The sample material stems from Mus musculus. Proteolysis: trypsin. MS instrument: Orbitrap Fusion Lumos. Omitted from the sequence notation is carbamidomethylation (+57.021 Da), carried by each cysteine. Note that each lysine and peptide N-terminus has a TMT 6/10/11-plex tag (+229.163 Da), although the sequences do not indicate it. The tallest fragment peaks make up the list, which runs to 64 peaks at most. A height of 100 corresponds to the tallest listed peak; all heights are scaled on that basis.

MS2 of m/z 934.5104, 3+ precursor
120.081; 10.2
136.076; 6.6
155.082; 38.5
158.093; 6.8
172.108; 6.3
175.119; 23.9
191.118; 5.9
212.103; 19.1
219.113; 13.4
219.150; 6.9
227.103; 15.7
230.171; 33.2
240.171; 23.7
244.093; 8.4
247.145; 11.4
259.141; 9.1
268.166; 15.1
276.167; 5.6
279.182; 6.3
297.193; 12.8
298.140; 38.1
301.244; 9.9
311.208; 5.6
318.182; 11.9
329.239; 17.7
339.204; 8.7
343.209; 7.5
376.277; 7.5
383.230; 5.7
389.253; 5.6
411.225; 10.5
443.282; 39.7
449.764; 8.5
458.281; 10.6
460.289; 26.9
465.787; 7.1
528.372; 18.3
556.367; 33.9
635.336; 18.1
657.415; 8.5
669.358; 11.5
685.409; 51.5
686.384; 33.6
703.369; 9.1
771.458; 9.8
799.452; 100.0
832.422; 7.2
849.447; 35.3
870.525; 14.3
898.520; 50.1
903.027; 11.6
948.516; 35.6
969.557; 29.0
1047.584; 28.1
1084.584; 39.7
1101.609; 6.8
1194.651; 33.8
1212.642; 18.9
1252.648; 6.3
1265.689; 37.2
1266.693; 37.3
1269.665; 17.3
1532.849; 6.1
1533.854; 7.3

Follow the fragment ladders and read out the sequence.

The precursor at m/z 934.5104, charge 3+, has a neutral mass of 2800.509 Da.

Series: y; read from: C-terminus; start: water plus a proton (19.018):
y1 175.119: +156.101 = R
y2 276.167: +101.048 = T
y3 389.253: +113.086 = L/I
y4 460.289: +71.036 = A
y6 686.384: +226.095 = possibly E + P (order not shown)
y7 849.447: +163.063 = Y
y8 948.516: +99.069 = V
y9 1047.584: +99.068 = V
y10 1194.651: +147.067 = F
y11 1265.689: +71.038 = A
y ion 1532.849: +267.160 = a gap (residues unknown)
Step from the last y ion to MH+: 1268.67 = a gap (residues unknown)

b ions: N-terminus first, starting mass one proton (1.007):
b1 329.239: +328.232 = V with the terminal +229.16
b2 443.282: +114.043 = N
b3 556.367: +113.085 = L/I
b4 685.409: +129.042 = E
b5 799.452: +114.043 = N
b6 898.520: +99.068 = V
b7 969.557: +71.037 = A
b8 1084.584: +115.027 = D
b9 1212.642: +128.058 = Q
b10 1269.665: +57.023 = G

Result: VNLENVADQG(267.160 Da)AFVVY(226.095 Da)ALTR, incomplete where a mass is shown. Any L could be I.

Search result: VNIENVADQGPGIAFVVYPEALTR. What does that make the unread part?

- PGI: calculated 267.158, observed 267.160
- PE: calculated 226.095, observed 226.095
The whole peptide comes to 2800.496 Da, against 2800.509 measured.

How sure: firm
Peak assignments: 120.081 [immonium F], 136.076 [immonium Y], 155.082 [int. GP], 158.093 [y1-NH3], 175.119 [y1], 191.118 [int. AF-CO], 212.103 [int. GPG], 219.113 [int. AF], 219.150 [int. FV-CO], 227.103 [int. PE], 230.171 [cleaved tag], 244.093 [int. EN], 247.145 [int. FV], 259.141 [y2-NH3], 268.166 [int. PGI], 276.167 [y2], 298.140 [int. PEA], 301.244 [a1], 318.182 [int. AFV], 329.239 [b1], 339.204 [int. PGIA], 389.253 [y3], 411.225 [int. PEAL], 443.282 [b2], 460.289 [y4], 528.372 [a3], 556.367 [b3], 657.415 [a4], 669.358 [y6-NH3], 685.409 [b4], 686.384 [y6], 771.458 [a5], 799.452 [b5], 832.422 [y7-NH3], 849.447 [y7], 870.525 [a6], 898.520 [b6], 948.516 [y8], 969.557 [b7], 1047.584 [y9], 1084.584 [b8], 1194.651 [y10], 1212.642 [b9], 1252.648 [b10-NH3], 1265.689 [y11], 1266.693 [y11+i], 1269.665 [b10], 1532.849 [y14], 1533.854 [y14+i]